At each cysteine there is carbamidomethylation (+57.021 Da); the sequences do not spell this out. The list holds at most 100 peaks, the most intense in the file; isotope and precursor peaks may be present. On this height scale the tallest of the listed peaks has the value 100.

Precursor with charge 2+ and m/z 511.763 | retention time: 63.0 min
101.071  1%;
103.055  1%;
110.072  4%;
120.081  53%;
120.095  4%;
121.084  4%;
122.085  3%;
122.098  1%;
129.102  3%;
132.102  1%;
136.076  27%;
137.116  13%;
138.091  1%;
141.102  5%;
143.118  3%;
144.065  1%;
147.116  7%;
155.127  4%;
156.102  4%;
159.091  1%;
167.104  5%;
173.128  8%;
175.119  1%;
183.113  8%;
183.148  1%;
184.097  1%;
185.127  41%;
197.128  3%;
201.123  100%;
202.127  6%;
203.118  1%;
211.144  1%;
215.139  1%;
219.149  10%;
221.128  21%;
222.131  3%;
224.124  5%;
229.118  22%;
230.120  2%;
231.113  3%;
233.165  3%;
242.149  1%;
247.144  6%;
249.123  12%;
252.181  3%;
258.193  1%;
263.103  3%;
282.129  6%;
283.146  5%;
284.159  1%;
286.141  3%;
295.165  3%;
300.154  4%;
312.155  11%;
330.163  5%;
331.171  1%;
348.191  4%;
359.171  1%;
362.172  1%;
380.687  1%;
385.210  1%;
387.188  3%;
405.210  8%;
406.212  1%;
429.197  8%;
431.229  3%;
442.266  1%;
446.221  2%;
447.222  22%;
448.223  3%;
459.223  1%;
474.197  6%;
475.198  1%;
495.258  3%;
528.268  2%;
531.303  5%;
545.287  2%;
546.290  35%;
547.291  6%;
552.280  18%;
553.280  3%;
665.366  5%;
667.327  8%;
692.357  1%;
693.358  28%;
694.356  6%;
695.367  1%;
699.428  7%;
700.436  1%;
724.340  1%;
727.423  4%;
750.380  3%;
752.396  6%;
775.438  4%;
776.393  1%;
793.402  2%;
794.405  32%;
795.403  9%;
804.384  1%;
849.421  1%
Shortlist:
- DLTFVFDR[Label:13C(6)15N(4)], 99%
Theoretical neutral mass: 1021.5108 Da | Cleavages seen: 6 of 7 | Organism: Homo sapiens
Ions assigned: 185.13: y1; 300.15: y2; 447.22: y3; 546.29: y4; 693.36: y5; 794.41: y6; 229.12: b2; 330.16: b3; 776.39: y6-H2O; 312.16: b3-H2O; 459.22: b4-H2O; 201.12: a2; 197.13: int. LT-H2O; 215.14: int. LT; 219.15: int. FV-CO; 221.13: int. TF-CO; 231.11: int. TF-H2O; 247.14: int. FV; 249.12: int. TF; 263.10: int. FD; 348.19: int. TFV; 362.17: int. VFD; 495.26: int. TFVF; 120.08: F immonium; 121.08: F immonium iso1; 202.13: a2 iso1; 222.13: int. TF-CO iso1; 230.12: b2 iso1; 448.22: y3 iso1; 547.29: y4 iso1; 694.36: y5 iso1; 795.40: y6 iso1

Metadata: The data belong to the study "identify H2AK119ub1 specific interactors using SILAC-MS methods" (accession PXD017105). The sample analysed here came from Homo sapiens. Protease for the digest: trypsin. Instrument: Q Exactive; fragmentation: HCD.